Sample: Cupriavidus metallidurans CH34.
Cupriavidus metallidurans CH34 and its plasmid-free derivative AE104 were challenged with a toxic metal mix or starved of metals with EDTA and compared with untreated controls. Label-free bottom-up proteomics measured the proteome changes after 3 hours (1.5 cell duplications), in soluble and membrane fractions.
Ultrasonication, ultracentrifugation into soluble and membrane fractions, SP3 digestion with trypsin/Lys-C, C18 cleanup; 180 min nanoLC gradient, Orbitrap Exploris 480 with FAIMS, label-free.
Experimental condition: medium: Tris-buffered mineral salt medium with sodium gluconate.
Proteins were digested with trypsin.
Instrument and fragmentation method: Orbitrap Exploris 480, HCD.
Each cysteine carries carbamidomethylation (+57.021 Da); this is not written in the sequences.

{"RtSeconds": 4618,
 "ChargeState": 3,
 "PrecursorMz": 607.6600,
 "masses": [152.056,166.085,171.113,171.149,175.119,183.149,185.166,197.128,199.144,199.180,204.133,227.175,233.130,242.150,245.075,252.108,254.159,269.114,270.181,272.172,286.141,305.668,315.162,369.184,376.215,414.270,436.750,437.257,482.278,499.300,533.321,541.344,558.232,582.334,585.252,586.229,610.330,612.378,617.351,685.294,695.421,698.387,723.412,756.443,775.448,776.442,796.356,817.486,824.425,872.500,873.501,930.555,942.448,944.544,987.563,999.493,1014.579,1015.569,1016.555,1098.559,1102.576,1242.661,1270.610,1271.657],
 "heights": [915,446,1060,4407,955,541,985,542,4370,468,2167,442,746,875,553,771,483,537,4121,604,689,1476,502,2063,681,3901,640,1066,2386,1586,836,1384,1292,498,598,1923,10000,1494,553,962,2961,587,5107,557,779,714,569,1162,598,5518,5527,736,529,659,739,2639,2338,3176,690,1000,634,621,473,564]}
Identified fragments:
ion	m/z
y2	204.13
b4-NH3^2	233.13
b2	254.16
int. IVG	270.18
b5^2	305.67
b3	369.18
y4	414.27
b4	482.28
a5	582.33
b5	610.33
a6	695.42
y6	698.39
b6	723.41
y15-NH3^2	824.43
y9	999.49
y10	1098.56
Peptide: RPDIQIVGDEFHPIGK - 0.99
Mods: none | Calculated monoisotopic mass: 1819.9581 Da | Precursor mass error: +0.0 ppm | Share of listed intensity explained: 41% | Backbone bonds with an ion: 9 of 15 | Protein: ABC-type transporter, periplasmic component: HAAT family (Rmet_0920, Q1LPX0) | Protein positions: 199-214 | Protein's organism: Cupriavidus metallidurans | Neutral mass: 1819.958 Da